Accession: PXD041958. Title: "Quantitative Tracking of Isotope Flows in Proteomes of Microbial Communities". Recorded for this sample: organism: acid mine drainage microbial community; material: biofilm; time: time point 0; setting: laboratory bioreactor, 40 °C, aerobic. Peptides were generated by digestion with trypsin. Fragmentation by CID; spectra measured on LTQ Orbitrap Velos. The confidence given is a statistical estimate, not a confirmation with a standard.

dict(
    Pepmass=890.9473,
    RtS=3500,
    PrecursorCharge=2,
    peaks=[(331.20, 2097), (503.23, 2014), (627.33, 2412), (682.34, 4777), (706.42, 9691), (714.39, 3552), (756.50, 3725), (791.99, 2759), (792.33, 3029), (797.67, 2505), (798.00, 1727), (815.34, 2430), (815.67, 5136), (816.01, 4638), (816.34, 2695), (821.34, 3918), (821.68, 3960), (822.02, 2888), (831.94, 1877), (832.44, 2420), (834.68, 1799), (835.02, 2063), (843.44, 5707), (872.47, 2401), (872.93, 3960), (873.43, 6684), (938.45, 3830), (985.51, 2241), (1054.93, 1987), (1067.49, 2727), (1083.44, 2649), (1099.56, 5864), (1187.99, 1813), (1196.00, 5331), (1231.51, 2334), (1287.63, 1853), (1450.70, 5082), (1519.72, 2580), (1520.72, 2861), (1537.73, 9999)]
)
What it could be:
1. MRQ[Deamidated]LAIEAANSTYSPK (0.85)
2. anything else (0.15)
Backbone bonds with an ion: 7 of 15 | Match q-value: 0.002 | Precursor neutral mass: 1779.880 Da
Fragment matches: y3 331.20, y6 682.34, y9 938.45, y10 1067.49, b6 714.39, b7 843.44, b9 985.51, b10 1099.56, b12 1287.63, b13 1450.70, b14 1537.73, b14-H2O 1519.72, b14-H2O isotope 1520.72